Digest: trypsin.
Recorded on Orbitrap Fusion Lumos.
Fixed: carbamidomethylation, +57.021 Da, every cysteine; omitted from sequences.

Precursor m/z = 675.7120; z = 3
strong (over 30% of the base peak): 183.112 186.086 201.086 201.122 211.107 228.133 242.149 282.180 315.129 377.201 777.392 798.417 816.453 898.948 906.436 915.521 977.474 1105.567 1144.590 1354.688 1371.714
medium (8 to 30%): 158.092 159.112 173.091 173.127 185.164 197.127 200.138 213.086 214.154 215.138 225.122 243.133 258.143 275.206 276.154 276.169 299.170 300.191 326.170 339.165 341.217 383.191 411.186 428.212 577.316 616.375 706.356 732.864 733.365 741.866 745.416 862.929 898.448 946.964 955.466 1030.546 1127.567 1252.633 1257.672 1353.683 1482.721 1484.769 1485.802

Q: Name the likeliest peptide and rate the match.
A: ISVIQLNLNDVAENNLKK (prob. 0.99)

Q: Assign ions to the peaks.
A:
173.127  a2
183.112  b2-H2O
201.122  b2
275.206  y2
282.180  b3-H2O
300.191  b3
315.129  int AEN
341.217  int VIQ
616.375  y5
745.416  y6
798.417  y14-NH3++
816.453  y7
915.521  y8
1030.546  y9
1127.567  y10-NH3
1144.590  y10
1257.672  y11
1354.688  y12-NH3
1371.714  y12
Likely interfering peptide: INAEIETFKAEAESLTEK/3 at m/z 675.01, with b2 228.133, y2 276.154, b3 299.170, y3 377.201, b4 428.212, y5 577.316, y6 706.356, y7 777.392, y8 906.436, y9 977.474, y10 1105.567, y11 1252.633, y12 1353.683, y13 1482.721